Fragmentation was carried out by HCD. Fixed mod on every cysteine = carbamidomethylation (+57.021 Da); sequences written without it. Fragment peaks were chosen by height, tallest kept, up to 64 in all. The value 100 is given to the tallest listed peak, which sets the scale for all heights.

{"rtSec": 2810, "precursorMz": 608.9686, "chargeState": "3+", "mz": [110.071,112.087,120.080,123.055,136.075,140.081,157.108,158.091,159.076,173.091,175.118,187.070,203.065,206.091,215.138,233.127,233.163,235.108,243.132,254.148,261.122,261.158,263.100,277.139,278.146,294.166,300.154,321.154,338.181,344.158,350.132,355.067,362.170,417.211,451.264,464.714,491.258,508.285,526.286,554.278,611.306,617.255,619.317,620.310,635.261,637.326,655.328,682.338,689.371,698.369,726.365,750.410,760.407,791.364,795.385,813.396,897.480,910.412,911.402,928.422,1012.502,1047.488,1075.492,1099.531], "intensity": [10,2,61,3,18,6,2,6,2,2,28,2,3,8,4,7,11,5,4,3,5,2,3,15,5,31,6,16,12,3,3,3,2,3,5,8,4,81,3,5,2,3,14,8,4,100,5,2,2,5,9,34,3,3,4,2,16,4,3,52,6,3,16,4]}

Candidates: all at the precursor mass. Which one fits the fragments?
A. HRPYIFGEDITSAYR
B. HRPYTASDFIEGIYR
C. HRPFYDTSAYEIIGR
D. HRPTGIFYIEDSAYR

Answer: B, HRPYTASDFIEGIYR.

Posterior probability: 0.99
Matched peaks:
mz,ion
175.118,y1 +R
338.181,y2 +Y
451.264,y3 +I
508.285,y4 +G
637.326,y5 +E
750.410,y6 +I
897.480,y7 +F
1012.502,y8 +D
1099.531,y9 +S
294.166,b2 +HR
554.278,b4 +PY
655.328,b5 +T
726.365,b6 +A
813.396,b7 +S
928.422,b8 +D
464.714,b8²⁺
1075.492,b9 +F
157.108,y1-H2O
158.091,y1-NH3
321.154,y2-NH3
491.258,y4-NH3
619.317,y5-H2O
277.139,b2-NH3
795.385,b7-H2O
910.412,b8-H2O
911.402,b8-NH3
526.286,a4
698.369,a6
1047.488,a9
159.076,internal AS
173.091,internal TA
187.070,internal EG
203.065,internal SD
215.138,internal IE-CO
233.127,internal PY-CO
233.163,internal FI-CO
235.108,internal DF-CO
243.132,internal IE
261.122,internal PY
261.158,internal FI
263.100,internal DF
300.154,internal IEG
344.158,internal PYT-H2O
350.132,internal SDF
362.170,internal PYT
635.261,internal PYTASD
110.071,immonium H
112.087,immonium R-NH3
120.080,immonium F
136.075,immonium Y